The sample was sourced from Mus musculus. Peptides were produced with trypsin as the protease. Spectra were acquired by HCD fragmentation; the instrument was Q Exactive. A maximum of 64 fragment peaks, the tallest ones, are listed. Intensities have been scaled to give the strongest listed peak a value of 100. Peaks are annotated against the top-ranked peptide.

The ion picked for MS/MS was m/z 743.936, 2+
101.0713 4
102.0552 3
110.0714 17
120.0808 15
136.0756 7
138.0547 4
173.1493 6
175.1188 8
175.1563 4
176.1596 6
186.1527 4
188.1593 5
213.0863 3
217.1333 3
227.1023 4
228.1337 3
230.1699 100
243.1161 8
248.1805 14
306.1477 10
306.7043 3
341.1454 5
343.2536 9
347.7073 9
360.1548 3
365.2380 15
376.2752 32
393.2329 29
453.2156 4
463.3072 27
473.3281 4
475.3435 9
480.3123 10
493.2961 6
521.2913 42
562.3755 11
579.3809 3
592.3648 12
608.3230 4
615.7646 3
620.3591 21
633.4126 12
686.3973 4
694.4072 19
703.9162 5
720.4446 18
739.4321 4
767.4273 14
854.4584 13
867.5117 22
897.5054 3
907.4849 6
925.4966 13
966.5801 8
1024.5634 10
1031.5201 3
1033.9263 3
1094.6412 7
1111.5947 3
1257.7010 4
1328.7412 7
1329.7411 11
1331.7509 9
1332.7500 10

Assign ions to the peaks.
376.2752 (y1 +K(tmt)); 463.3072 (y2 +S); 562.3755 (y3 +V); 633.4126 (y4 +A); 720.4446 (y5 +S); 867.5117 (y6 +F); 966.5801 (y7 +V); 1094.6412 (y8 +Q); 393.2329 (b1 +(tmt)-Y); 521.2913 (b2 +Q); 620.3591 (b3 +V); 767.4273 (b4 +F); 854.4584 (b5 +S); 925.4966 (b6 +A); 1024.5634 (b7 +V); 1111.5947 (b8 +S); 907.4849 (b6-H2O); 365.2380 (a1); 493.2961 (a2); 592.3648 (a3); 739.4321 (a4); 897.5054 (a6); 228.1337 (int QV); 101.0713 (imm Q); 120.0808 (imm F); 136.0756 (imm Y); 230.1699 (intact tag)

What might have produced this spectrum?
{"(tmt)-YQVFSAVSK(tmt)": 0.99}

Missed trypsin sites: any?
There are none.